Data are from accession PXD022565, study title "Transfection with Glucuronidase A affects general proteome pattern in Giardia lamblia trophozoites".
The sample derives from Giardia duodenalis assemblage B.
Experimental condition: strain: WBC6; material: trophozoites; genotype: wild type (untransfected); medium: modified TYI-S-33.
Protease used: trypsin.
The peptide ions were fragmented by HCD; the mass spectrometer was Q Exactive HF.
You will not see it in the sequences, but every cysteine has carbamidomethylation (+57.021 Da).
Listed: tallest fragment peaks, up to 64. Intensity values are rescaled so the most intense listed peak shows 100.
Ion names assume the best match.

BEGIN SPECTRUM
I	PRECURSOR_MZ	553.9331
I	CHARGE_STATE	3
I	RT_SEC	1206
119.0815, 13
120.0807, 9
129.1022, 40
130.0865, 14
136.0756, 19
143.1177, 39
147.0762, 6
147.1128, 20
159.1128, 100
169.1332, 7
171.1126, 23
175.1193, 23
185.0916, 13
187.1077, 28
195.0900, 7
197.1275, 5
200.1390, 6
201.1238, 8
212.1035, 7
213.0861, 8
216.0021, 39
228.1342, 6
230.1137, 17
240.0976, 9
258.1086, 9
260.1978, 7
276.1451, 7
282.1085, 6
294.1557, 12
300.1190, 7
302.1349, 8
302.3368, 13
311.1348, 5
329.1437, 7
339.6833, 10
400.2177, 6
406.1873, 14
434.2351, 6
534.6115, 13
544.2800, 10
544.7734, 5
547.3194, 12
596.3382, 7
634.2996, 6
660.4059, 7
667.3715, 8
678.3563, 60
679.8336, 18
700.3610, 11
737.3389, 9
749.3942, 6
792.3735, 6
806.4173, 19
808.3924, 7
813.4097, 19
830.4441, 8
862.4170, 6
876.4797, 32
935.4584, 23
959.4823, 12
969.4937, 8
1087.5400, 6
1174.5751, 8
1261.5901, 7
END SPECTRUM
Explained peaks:
mz,ion
147.1128,y1 +K
596.3382,y5
667.3715,y6 +A
830.4441,y7 +Y
959.4823,y8 +E
1087.5400,y9 +Q
544.2800,y9++
1174.5751,y10 +S
679.8336,y12++ +PS
737.3389,y13++ +D
187.1077,b2 +SV
302.1349,b3 +D
129.1022,y1-H2O
130.0865,y1-NH3
813.4097,y7-NH3
159.1128,a2
282.1085,internal DPS-H2O
300.1190,internal DPS
136.0756,Imm-Y
Best candidate: SVDPSSQEYASAYKK (prob. 0.99)
Modifications: none | Formula: C72H110N18O27 | Monoisotopic mass: 1658.7788 Da | Precursor mass error: -0.8 ppm | Bonds covered: 9 of 14 | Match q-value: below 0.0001 | Observed mass: 1658.777 Da | Stretches of unproven order: S1-V2, P4-S5, S11-K14
Another precursor seems to contribute: TQSEILTSAR, charge 2, m/z 553.29; its peaks: y1 175.1193, b2 230.1137, y4 434.2351, y5 547.3194, y6 660.4059, y8 876.4797